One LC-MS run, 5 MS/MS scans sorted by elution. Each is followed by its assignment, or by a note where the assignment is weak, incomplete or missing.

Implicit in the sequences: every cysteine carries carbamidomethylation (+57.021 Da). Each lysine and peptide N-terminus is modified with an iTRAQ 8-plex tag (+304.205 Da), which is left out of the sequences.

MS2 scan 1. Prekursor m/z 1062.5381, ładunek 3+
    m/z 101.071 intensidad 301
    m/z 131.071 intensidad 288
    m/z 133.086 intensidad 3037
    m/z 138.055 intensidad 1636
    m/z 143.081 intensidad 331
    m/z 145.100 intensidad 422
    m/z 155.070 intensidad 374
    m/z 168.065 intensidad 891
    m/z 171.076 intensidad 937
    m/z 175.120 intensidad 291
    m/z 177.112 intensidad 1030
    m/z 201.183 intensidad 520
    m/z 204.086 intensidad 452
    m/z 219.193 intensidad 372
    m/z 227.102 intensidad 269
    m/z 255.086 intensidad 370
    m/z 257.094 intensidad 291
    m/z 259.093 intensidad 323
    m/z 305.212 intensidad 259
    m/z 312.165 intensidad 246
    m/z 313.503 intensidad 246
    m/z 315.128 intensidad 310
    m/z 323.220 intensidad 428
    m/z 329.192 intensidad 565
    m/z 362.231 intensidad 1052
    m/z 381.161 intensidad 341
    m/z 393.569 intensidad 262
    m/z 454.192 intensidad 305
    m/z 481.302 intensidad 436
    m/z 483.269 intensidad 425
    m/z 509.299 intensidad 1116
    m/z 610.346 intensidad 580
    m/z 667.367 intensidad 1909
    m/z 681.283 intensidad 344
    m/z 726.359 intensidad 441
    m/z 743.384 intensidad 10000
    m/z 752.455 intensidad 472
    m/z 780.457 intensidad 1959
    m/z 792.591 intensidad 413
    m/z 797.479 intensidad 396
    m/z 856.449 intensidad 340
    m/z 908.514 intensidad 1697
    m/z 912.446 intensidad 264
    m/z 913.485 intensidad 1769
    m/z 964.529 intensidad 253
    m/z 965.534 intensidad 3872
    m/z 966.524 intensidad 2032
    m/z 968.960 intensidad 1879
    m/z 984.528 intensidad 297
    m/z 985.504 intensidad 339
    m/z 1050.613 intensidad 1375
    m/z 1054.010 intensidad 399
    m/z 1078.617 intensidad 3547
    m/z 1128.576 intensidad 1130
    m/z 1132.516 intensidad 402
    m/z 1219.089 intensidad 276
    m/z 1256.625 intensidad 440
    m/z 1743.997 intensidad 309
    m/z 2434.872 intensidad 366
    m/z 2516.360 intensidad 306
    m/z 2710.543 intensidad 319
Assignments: none
Peptide call: no reliable match

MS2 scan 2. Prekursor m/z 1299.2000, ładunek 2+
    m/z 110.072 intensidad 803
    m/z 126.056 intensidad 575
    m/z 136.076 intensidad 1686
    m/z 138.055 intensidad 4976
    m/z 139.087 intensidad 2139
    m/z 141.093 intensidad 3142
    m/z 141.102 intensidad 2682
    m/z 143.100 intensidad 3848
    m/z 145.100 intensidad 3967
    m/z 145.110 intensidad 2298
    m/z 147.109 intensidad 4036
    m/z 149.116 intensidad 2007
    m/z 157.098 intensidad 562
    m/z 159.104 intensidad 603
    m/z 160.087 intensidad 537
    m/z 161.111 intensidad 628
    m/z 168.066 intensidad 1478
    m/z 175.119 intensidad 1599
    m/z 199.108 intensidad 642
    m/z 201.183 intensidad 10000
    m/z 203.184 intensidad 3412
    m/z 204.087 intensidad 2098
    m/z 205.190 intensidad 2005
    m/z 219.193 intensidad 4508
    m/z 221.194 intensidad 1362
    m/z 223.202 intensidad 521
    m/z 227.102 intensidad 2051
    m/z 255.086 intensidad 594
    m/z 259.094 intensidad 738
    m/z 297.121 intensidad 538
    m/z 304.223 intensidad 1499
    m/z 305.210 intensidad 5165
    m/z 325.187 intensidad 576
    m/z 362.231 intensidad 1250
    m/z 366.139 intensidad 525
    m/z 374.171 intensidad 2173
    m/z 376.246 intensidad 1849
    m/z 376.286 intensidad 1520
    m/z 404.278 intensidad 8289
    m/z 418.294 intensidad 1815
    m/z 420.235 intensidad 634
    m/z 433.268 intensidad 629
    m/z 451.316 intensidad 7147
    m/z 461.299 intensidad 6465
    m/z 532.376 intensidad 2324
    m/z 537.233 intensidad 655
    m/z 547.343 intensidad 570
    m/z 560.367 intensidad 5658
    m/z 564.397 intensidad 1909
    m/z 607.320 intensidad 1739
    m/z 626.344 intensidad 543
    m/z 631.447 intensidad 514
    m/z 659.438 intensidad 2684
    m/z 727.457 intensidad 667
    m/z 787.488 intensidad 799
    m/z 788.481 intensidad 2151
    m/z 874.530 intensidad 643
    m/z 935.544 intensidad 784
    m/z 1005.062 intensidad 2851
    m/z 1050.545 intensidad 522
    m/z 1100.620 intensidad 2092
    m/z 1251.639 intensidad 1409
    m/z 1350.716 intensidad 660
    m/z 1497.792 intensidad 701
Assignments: none
Peptide call: no reliable match

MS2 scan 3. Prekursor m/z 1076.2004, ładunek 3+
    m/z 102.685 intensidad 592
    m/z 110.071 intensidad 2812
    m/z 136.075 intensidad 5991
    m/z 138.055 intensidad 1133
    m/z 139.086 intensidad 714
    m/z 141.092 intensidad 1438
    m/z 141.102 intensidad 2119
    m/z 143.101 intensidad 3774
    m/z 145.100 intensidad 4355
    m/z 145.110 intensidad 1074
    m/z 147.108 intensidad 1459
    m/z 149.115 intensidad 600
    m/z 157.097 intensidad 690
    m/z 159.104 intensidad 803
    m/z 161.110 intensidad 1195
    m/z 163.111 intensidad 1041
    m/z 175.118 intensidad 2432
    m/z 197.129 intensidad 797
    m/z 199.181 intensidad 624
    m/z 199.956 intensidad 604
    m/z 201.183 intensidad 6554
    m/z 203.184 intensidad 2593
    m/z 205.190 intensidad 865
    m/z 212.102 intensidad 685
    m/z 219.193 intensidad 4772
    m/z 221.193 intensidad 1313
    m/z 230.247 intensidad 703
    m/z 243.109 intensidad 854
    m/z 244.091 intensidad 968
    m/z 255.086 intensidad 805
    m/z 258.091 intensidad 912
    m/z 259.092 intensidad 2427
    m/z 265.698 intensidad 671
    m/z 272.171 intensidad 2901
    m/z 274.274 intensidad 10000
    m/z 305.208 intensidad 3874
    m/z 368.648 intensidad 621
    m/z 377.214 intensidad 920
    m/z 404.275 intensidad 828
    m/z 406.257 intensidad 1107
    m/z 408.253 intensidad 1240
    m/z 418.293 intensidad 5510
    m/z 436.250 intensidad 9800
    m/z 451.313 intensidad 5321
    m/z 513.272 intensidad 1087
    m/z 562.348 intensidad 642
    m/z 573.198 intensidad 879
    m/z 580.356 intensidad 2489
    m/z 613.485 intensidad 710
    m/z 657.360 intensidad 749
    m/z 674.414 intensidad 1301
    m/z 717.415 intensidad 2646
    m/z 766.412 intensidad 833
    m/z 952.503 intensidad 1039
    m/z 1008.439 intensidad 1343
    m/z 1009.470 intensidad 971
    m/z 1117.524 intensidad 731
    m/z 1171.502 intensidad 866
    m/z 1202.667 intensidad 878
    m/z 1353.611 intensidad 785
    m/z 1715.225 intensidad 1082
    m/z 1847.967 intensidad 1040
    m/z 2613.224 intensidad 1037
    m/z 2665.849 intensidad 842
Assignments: none
Peptide call: unassigned

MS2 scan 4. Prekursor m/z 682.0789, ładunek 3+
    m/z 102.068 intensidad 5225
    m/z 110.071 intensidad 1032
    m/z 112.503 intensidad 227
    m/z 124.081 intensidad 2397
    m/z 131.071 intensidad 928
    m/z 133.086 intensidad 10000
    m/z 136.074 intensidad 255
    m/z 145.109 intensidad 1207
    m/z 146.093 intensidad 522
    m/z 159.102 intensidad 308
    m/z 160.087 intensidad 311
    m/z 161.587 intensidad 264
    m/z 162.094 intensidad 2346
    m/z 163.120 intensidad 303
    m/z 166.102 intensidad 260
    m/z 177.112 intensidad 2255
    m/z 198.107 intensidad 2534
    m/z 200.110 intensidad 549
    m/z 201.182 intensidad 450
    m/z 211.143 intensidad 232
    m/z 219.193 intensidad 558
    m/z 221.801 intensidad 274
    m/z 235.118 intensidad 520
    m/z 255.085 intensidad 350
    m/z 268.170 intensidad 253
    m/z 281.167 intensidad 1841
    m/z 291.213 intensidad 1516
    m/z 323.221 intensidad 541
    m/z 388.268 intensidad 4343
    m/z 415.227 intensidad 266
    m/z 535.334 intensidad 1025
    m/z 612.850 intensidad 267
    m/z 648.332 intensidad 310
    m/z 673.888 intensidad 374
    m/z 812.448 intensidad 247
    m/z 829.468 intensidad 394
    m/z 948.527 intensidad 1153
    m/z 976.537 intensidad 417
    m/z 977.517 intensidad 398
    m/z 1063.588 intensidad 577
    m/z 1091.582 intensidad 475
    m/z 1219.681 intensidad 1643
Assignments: none
Peptide call: unassigned

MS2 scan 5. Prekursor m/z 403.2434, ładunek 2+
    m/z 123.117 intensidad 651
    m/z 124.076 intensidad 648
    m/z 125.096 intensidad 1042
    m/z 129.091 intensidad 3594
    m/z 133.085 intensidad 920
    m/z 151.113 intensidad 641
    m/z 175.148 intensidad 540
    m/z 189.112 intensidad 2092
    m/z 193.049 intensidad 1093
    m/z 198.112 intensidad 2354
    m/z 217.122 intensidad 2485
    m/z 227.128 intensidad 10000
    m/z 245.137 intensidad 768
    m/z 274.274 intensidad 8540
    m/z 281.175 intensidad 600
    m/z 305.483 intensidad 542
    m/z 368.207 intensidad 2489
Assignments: none
Peptide call: no peptide assigned

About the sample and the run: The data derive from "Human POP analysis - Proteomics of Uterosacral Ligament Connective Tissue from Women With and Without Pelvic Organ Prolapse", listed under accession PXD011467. The sample was taken from Homo sapiens. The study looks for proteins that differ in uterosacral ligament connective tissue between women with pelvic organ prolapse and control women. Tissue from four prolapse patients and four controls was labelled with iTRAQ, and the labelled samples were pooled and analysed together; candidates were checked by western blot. The sample: material: uterosacral ligament connective tissue. Protein cleavage by trypsin. The instrument used was Q Exactive.